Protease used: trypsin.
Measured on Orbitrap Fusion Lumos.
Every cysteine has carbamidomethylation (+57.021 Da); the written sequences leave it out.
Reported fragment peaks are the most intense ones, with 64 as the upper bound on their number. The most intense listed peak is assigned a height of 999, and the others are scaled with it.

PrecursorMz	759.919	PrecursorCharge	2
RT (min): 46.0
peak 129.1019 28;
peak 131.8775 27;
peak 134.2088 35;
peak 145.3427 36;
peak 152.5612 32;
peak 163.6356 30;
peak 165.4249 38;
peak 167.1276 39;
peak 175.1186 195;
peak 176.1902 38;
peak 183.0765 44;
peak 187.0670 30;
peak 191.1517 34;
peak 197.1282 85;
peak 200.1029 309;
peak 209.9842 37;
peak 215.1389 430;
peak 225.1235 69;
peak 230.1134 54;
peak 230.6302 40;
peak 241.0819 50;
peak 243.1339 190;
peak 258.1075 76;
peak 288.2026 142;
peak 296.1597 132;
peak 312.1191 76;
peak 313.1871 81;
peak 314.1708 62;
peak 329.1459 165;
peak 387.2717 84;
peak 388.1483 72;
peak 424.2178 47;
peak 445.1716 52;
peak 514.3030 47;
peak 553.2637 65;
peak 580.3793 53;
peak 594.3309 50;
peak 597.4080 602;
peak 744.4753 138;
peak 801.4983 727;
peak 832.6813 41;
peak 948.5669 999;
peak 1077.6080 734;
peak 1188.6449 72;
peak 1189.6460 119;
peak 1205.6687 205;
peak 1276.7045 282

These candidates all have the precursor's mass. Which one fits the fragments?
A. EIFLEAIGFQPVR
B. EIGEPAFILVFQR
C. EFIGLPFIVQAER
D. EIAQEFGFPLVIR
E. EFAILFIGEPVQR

D, which is EIAQEFGFPLVIR. The number of matched b and y ions is 3 for A, 3 for B, 1 for C, 12 for D and 1 for E.

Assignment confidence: near certain
Assignments: y1 (175.1186) | int AQ (200.1029) | a2 (215.1389) | b2-H2O (225.1235) | int QE-CO (230.1134) | b2 (243.1339) | int QE (258.1075) | y2 (288.2026) | b3-H2O (296.1597) | int IAQ (313.1871) | b3 (314.1708) | int AQE (329.1459) | y3 (387.2717) | b4-H2O (424.2178) | b5-H2O (553.2637) | y5-NH3 (580.3793) | y10-H2O++ (594.3309) | y5 (597.4080) | y6 (744.4753) | y7 (801.4983) | y8 (948.5669) | y9 (1077.6080) | y10-NH3 (1188.6449) | y10 (1205.6687) | y11 (1276.7045)